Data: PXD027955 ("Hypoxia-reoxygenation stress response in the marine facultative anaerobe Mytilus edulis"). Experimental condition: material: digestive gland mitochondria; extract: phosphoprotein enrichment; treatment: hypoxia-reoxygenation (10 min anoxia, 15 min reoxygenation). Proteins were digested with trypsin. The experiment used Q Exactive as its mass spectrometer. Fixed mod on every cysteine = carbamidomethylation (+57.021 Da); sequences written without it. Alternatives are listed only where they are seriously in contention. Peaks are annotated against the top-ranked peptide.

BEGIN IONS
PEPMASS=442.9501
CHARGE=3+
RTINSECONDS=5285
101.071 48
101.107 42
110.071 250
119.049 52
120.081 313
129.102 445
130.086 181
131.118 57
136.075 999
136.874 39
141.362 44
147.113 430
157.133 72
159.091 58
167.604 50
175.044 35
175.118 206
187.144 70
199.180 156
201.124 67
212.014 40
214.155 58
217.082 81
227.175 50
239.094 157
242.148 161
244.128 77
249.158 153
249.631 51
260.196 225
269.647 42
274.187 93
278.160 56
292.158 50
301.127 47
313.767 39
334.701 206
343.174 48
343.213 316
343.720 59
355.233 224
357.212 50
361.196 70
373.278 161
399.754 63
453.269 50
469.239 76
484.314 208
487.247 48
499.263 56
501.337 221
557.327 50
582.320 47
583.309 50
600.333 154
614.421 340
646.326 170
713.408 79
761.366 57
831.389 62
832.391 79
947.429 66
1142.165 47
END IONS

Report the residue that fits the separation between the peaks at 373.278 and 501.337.
A residue mass of 128.059, that of glutamine (Q), matches the observed gap of 128.059.

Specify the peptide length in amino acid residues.
It contains 11 residues.

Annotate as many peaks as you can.
147.11 [y1 +K], 260.20 [y2 +L], 373.28 [y3 +L], 187.14 [y3(2+)], 501.34 [y4 +Q], 614.42 [y5 +L], 244.13 [b2 +KD], 487.25 [b4 +KD], 600.33 [b5 +L], 357.21 [b6(2+) +L], 129.10 [y1-18], 130.09 [y1-17], 484.31 [y4-17], 469.24 [b4-18], 582.32 [b5-18], 583.31 [b5-17], 292.16 [b5-17(2+)], 101.11 [a1], 355.23 [int LLQ], 101.07 [immonium Q]

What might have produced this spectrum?
1. KDKDLLLQLLK (prob. 0.99)

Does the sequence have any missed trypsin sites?
It contains 2, located after K1 and K3.

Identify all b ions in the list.
b2, b4, b5 and b6.